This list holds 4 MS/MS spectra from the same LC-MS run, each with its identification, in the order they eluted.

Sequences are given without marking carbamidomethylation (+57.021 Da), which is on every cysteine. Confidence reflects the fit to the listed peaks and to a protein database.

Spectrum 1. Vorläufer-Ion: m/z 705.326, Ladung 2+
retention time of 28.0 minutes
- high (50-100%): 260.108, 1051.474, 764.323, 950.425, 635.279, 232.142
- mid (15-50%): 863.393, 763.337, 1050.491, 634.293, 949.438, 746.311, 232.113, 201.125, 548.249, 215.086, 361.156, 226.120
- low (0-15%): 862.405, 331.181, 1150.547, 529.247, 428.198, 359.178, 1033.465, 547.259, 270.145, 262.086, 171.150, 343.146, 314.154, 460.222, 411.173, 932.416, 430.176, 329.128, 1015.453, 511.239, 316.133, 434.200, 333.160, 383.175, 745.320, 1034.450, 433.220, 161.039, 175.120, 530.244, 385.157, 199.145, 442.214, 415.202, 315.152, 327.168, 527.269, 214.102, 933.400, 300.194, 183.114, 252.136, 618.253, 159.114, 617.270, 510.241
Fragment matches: 175.12: y1; 232.14: y2; 434.20: y4; 548.25: y5; 635.28: y6; 764.32: y7; 863.39: y8; 950.43: y9; 1051.47: y10; 1150.55: y11; 260.11: b2; 359.18: b3; 460.22: b4; 547.26: b5; 862.41: b8; 617.27: y6-H2O; 618.25: y6-NH3; 746.31: y7-H2O; 932.42: y9-H2O; 933.40: y9-NH3; 1033.47: y10-H2O; 1034.45: y10-NH3; 442.21: b4-H2O; 529.25: b5-H2O; 232.11: a2; 331.18: a3; 171.15: int VV-CO; 183.11: int VT-H2O; 199.15: int VV; 201.13: int VT; 300.19: int VVT
Interpretation: CVVTSVESNSN(+0.98)GR, 98%
Calculated monoisotopic mass: 1408.6253 Da
Source protein: Pleckstrin (PLEK, P08567)
Position in protein: 295-307
Protein's organism: Homo sapiens
Order not fixed by the main ion series: C1-V2, S10-N11

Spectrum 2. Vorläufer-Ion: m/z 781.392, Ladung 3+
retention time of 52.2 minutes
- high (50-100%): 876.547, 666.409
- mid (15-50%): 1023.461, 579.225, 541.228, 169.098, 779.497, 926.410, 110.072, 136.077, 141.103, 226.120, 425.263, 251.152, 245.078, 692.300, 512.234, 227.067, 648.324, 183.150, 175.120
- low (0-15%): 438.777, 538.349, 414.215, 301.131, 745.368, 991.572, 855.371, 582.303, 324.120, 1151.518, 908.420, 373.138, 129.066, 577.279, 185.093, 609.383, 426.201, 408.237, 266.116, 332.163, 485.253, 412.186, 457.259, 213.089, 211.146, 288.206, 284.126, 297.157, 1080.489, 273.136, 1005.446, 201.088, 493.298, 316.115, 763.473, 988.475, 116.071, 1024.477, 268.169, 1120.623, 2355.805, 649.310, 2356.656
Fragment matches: 175.12: y1; 288.21: y2; 425.26: y3; 538.35: y4; 609.38: y5; 666.41: y6; 779.50: y7; 876.55: y8; 438.78: y8^2; 991.57: y9; 1120.62: y10; 485.25: b4; 648.32: b5; 926.41: b7; 1023.46: b8; 512.23: b8^2; 1151.52: b10; 408.24: y3-NH3; 1005.45: b8-H2O; 457.26: a4; 129.07: int AG; 141.10: int PA-CO; 169.10: int PA; 183.15: int PL-CO; 185.09: int DP-CO; 201.09: int AE; 211.15: int PL; 213.09: int DP; 226.12: int PAG; 227.07: int ED-H2O; 245.08: int ED; 251.15: int LH; 268.17: int PLG; 273.14: int HY-CO; 284.13: int DPA; 297.16: int PAGA; 301.13: int HY; 316.12: int AED; 373.14: int GAED; 414.22: int YLH; 426.20: int PAGAE; 541.23: int PAGAED; 577.28: int YLHY; 579.23: int HYYD; 110.07: imm H; 136.08: imm Y
Interpretation: AYLHYYDPAGAEDPLGAIHLR, 99%
Calculated monoisotopic mass: 2341.1491 Da
Source protein: Pleckstrin (PLEK, P08567)
Position in protein: 273-293
Protein's organism: Homo sapiens
Order not fixed by the main ion series: A1-H4, Y6-D7, A9-G10

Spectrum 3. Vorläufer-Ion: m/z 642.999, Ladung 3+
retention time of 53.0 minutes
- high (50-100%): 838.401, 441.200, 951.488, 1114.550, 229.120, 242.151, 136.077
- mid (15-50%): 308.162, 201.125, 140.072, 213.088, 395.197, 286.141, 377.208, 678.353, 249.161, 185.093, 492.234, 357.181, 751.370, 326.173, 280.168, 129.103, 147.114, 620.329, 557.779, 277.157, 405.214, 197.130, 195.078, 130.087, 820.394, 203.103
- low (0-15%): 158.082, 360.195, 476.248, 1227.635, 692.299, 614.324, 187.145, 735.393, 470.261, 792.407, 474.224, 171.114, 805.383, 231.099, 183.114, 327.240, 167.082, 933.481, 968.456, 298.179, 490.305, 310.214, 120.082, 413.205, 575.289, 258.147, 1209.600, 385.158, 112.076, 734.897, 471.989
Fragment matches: 147.11: y1; 377.21: y3; 492.23: y4; 620.33: y5; 751.37: y6; 838.40: y7; 951.49: y8; 476.25: y8^2; 1114.55: y9; 557.78: y9^2; 1227.64: y10; 614.32: y10^2; 678.35: y12^2; 734.90: y13^2; 792.41: y14^2; 231.10: b2; 129.10: y1-H2O; 130.09: y1-NH3; 258.15: y2-H2O; 474.22: y4-H2O; 820.39: y7-H2O; 933.48: y8-H2O; 213.09: b2-H2O; 326.17: b3-H2O; 441.20: b4-H2O; 203.10: a2; 171.11: int LG; 183.11: int LS-H2O; 201.13: int LS; 229.12: int ID; 242.15: int LGA; 249.16: int LY-CO; 277.16: int LY; 286.14: int DLG; 357.18: int DLGA; 405.21: int GALY; 136.08: imm Y; 735.39: y13^2 M+1
Interpretation: ETIDLGALYLSMKDTEK, 99%
Calculated monoisotopic mass: 1925.9656 Da
Source protein: Pleckstrin (PLEK, P08567)
Position in protein: 122-138
Protein's organism: Homo sapiens
Order not fixed by the main ion series: E1-T2, G6-A7, T15-E16

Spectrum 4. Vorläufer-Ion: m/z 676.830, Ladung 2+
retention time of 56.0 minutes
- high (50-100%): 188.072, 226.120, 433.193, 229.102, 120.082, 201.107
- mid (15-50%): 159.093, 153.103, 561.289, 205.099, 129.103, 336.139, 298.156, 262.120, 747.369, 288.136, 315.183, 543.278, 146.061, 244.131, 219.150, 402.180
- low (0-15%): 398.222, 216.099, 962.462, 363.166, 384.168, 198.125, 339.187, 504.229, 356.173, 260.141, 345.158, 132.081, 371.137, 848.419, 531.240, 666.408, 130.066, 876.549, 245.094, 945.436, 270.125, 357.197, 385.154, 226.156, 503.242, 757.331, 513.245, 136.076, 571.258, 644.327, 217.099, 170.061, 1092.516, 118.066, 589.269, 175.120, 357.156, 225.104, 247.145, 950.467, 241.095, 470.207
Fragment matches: 205.10: y1; 336.14: y2; 433.19: y3; 561.29: y4; 747.37: y5; 848.42: y6; 962.46: y7; 244.13: b3; 543.28: y4-H2O; 945.44: y7-NH3; 226.12: b3-H2O; 589.27: b6-NH3; 345.16: int FNT-H2O; 357.20: int KPM; 363.17: int FNT; 384.17: int NTW-H2O; 402.18: int NTW; 120.08: imm F; 159.09: imm W
Interpretation: GSVFNTWKPMW, 99%
Calculated monoisotopic mass: 1351.6383 Da
Source protein: Pleckstrin (PLEK, P08567)
Position in protein: 15-25
Protein's organism: Homo sapiens
Order not fixed by the main ion series: G1-V3

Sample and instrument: The sample originates from Homo sapiens. Frag. method: HCD.